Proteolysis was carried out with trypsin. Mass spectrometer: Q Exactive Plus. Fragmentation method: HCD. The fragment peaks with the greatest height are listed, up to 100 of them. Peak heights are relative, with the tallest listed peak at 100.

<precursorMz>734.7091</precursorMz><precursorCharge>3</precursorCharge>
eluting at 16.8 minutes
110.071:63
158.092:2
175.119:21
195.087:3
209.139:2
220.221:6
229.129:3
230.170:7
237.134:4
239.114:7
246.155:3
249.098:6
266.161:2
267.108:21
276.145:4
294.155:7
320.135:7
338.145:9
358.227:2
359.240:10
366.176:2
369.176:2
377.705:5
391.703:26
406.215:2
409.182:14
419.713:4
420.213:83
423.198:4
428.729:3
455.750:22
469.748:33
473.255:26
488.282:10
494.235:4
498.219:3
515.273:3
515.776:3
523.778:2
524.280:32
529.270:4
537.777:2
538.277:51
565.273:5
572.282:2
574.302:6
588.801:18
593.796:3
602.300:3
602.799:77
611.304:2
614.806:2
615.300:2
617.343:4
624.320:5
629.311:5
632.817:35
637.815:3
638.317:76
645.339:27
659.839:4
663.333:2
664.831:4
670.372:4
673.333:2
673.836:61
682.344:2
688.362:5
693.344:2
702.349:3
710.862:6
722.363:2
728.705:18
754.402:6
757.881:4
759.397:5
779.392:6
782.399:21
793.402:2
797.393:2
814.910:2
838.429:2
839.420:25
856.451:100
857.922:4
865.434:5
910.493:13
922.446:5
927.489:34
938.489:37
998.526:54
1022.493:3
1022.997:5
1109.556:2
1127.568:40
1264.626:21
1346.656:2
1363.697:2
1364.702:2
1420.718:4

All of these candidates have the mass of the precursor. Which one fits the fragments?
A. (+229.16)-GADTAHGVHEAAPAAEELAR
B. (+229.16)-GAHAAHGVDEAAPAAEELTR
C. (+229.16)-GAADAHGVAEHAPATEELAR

A
b and y ions that find a matching peak: 40 for A, 2 for B and 8 for C.

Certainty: near certain
Fragment matches: 175.119 = y1 +R, 246.155 = y2 +A, 359.240 = y3 +L, 488.282 = y4 +E, 688.362 = y6 +AE, 759.397 = y7 +A, 856.451 = y8 +P, 428.729 = y8++, 927.489 = y9 +A, 998.526 = y10 +A, 1127.568 = y11 +E, 1264.626 = y12 +H, 632.817 = y12++, 1363.697 = y13 +V, 682.344 = y13++, 1420.718 = y14 +G, 710.862 = y14++, 779.392 = y15++ +H, 814.910 = y16++ +A, 865.434 = y17++ +T, 358.227 = b2 +(+229.16)-GA, 473.255 = b3 +D, 574.302 = b4 +T, 645.339 = b5 +A, 782.399 = b6 +H, 391.703 = b6++, 839.420 = b7 +G, 420.213 = b7++, 938.489 = b8 +V, 469.748 = b8++, 538.277 = b9++ +H, 602.799 = b10++ +E, 638.317 = b11++ +A, 1346.656 = b12 +A, 673.836 = b12++, 722.363 = b13++ +P, 757.881 = b14++ +A, 793.402 = b15++ +A, 857.922 = b16++ +E, 922.446 = b17++ +E, 158.092 = y1-NH3, 229.129 = y2-NH3, 1109.556 = y11-H2O, 702.349 = y14-NH3++, 529.270 = b9-H2O++, 593.796 = b10-H2O++, 629.311 = b11-H2O++, 664.831 = b12-H2O++, 617.343 = a5, 754.402 = a6, 910.493 = a8, 728.705 = prec-H2O+++, 195.087 = internal HG, 209.139 = internal VH-CO, 237.134 = internal VH, 239.114 = internal HE-CO, 249.098 = internal HE-H2O, 267.108 = internal HE, 294.155 = internal HGV, 320.135 = internal HEA-H2O, 338.145 = internal HEA, 366.176 = internal VHE, 369.176 = internal EAAP, 409.182 = internal HEAA, 423.198 = internal GVHE, 498.219 = internal PAAEE, 611.304 = internal PAAEEL, 110.071 = immonium H, 230.170 = whole tag, 1364.702 = y13 iso1